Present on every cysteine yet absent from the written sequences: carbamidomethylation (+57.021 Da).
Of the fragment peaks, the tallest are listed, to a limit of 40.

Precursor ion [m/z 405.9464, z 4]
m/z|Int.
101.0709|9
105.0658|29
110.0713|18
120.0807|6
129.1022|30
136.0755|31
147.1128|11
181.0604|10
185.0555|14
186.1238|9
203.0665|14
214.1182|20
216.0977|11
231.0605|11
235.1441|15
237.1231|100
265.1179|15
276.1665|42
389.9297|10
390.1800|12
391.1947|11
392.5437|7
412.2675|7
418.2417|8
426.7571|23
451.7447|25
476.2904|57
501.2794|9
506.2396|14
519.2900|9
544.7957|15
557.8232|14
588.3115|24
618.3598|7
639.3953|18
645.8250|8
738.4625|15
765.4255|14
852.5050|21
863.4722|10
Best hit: SQDDSSVHFVKDTR
Match probability: 0.99
Close rivals: -
Mods: none
Matched intensity: 30%
Taxon: Bacteroides intestinalis
Measured neutral mass: 1619.756 Da
Stretches of unproven order: S1-Q2, T13-R14
Assigned peaks: 101.0709: Q immonium, 110.0713: H immonium, 120.0807: F immonium, 216.0977: b2, 276.1665: y2, 391.1947: y3, 392.5437: y10^3, 451.7447: y7^2, 501.2794: y8^2, 519.2900: y4, 544.7957: y9^2, 588.3115: y10^2, 618.3598: y5, 645.8250: y11^2, 765.4255: y6
Likely co-fragmented peptide: TYVNVNIHKK/3 at m/z 405.90, with 147.1128: y1, 265.1179: b2, 412.2675: y3, 639.3953: y5, 738.4625: y6, 852.5050: y7

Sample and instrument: The peptides result from digestion with trypsin. The measurements used Orbitrap Exploris 480 as the mass spectrometer and HCD for fragmentation.